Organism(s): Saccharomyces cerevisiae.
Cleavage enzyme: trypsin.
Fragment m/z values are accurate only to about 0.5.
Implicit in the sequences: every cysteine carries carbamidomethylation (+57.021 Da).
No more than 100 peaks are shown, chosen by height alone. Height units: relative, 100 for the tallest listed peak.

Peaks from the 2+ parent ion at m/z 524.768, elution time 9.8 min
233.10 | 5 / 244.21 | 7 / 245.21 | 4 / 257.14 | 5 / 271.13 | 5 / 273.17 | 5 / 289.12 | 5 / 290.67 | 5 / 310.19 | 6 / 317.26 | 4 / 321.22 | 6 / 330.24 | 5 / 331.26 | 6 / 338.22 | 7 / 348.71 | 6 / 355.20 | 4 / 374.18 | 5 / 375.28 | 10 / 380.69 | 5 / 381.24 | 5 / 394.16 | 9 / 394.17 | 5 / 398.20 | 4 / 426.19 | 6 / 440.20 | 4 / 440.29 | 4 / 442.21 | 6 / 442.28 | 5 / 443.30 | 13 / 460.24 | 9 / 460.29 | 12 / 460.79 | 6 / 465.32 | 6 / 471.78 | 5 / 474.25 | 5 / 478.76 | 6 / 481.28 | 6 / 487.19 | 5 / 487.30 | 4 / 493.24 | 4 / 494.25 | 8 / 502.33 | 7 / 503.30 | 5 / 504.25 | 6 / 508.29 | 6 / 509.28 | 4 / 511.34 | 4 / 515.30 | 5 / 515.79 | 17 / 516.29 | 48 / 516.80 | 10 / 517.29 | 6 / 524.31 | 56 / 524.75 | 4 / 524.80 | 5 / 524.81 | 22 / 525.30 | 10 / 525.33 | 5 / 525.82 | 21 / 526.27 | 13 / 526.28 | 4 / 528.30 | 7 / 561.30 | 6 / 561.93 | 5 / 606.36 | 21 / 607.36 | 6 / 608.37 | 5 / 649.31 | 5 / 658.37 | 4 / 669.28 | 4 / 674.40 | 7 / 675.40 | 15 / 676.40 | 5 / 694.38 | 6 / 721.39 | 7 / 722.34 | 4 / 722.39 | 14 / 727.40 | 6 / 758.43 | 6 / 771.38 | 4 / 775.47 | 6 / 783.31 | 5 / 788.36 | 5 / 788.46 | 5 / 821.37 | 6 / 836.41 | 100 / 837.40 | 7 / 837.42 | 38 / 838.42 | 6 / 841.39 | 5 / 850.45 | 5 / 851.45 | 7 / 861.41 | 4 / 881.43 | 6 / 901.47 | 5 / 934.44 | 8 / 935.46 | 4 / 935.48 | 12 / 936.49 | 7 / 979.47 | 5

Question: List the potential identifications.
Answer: LVDDYAQPK, 0.99

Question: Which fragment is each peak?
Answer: 244.21 y(2) +PK, 443.30 y(4) +AQ, 721.39 y(6) +DY, 836.41 y(7) +D, 935.48 y(8) +V, 355.20 y(3)-NH3, 310.19 b(3)-H2O, 788.36 b(7)-NH3, 606.36 y(5) or b(5), 515.79 prec-H2O++, 722.34 y(6) M+1, 837.40 y(7) M+1, 936.49 y(8) M+1